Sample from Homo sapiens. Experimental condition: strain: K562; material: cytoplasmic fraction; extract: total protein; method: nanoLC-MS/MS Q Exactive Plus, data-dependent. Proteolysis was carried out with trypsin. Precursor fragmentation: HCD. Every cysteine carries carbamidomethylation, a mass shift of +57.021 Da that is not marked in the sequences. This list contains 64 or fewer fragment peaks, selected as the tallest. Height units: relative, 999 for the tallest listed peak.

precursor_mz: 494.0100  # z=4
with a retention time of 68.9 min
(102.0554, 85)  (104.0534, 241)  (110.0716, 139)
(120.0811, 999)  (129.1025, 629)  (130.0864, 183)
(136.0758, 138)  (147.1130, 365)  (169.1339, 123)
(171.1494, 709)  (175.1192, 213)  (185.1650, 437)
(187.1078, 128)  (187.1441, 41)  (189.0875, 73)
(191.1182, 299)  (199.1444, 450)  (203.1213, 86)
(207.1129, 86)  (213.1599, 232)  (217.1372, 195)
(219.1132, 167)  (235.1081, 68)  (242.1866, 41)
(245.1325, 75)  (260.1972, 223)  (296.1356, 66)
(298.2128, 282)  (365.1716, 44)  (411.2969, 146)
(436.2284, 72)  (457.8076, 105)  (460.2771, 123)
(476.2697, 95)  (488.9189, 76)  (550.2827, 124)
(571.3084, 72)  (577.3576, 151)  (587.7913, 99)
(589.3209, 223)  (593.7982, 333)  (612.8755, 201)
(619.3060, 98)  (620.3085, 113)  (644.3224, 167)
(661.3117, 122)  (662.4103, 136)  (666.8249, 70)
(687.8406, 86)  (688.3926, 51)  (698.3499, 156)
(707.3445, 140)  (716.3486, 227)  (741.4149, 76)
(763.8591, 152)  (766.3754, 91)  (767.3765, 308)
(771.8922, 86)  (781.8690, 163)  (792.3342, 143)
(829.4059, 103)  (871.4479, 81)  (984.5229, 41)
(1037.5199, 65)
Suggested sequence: VVVLMGSTSDLGHCEKIK 0.99
Elemental formula: C84H145N23O27S2; Monoisotopic mass: 1972.0122 Da; Precursor error: -0.6 ppm; Protein match: Bifunctional phosphoribosylaminoimidazole carboxylase/phosphoribosylaminoimidazole succinocarboxamide synthetase (PAICS, P22234); Residues: 268-285; Organism: Homo sapiens; Neutral mass: 1972.011 Da
Identified fragments: {"y1 +K": 147.11, "y2 +I": 260.20, "y7": 871.45, "y7^2": 436.23, "y8 +L": 984.52, "y9^2 +D": 550.28, "y10^2 +S": 593.80, "y11^2 +T": 644.32, "y12^2 +S": 687.84, "y13^2 +G": 716.35, "y14^2 +M": 781.87, "b2 +VV": 199.14, "b3 +V": 298.21, "b4 +L": 411.30, "y1-H2O": 129.10, "y1-NH3": 130.09, "y2-H2O": 242.19, "y13-H2O^2": 707.34, "y15-H2O^2": 829.41, "a2": 171.15, "immonium E": 102.06, "immonium M": 104.05, "immonium H": 110.07}